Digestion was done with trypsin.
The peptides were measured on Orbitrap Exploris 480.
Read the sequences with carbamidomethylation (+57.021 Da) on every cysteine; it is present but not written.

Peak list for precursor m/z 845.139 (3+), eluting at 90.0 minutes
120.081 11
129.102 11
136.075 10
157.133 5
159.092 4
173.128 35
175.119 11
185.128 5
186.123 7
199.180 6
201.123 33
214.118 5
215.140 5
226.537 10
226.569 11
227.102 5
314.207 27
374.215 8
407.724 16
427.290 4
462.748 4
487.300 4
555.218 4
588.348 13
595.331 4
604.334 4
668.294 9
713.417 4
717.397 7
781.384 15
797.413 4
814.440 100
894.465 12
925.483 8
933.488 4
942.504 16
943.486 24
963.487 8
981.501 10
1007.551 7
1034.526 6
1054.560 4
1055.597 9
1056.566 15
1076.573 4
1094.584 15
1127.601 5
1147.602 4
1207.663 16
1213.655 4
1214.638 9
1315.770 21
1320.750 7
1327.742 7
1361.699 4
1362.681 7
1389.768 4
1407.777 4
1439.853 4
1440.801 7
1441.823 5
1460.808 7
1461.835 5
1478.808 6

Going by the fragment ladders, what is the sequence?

Precursor at m/z 845.139 and 3+, hence neutral mass 2532.395 Da.

The y series goes from the C-terminus, and its starting value is water plus a proton (19.018):
y1 175.119: +156.101 = R
y3 374.215: +199.096 = possibly A + Q
y4 487.300: +113.085 = L/I
y5 588.348: +101.048 = T
y6 717.397: +129.049 = E
y7 814.440: +97.043 = P
y8 942.504: +128.064 = Q
y9 1055.597: +113.093 = L/I
y11 1213.655: +158.058 = possibly A + S, or G + T
Step from the last y ion to MH+: 1319.75 = a gap, not read here

b series | from N-terminus | start H+ (1.007):
b2 201.123: +200.116 = possibly L/I + S, or T + V
b3 314.207: +113.084 = L/I
b4 427.290: +113.083 = L/I
b? 981.501: +554.211 = a gap, not read here
b? 1094.584: +113.083 = L/I
b? 1207.663: +113.079 = L/I
b? 1320.750: +113.087 = L/I
b? 1407.777: +87.027 = S
b? 1478.808: +71.031 = A

Together the steps give (200.116 Da)LL(554.211 Da)LLLSALQPETL(199.096 Da)R, with each open stretch written as its mass. L is written for L/I.

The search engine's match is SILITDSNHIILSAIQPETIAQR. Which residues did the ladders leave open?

200.116: SI, 200.116 by calculation
554.211: TDSNH, 554.208 by calculation
199.096: AQ, 199.096 by calculation
Peptide mass: 2532.391 Da (calculated).

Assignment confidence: 99%
Assigned peaks: 157.133 [int. AI-CO], 173.128 [a2], 175.119 [y1], 185.128 [int. AI], 201.123 [b2], 215.140 [int. IT], 227.102 [int. PE], 314.207 [b3], 374.215 [y3], 407.724 [y7^2], 427.290 [b4], 462.748 [y8-H2O^2], 487.300 [y4], 588.348 [y5], 595.331 [b11-H2O^2], 604.334 [b11^2], 717.397 [y6], 797.413 [y7-NH3], 814.440 [y7], 925.483 [y8-NH3], 942.504 [y8], 963.487 [b9-H2O], 981.501 [b9], 1055.597 [y9], 1076.573 [b10-H2O], 1094.584 [b10], 1207.663 [b11], 1213.655 [y11], 1320.750 [b12], 1389.768 [b13-H2O], 1407.777 [b13], 1460.808 [b14-H2O], 1478.808 [b14]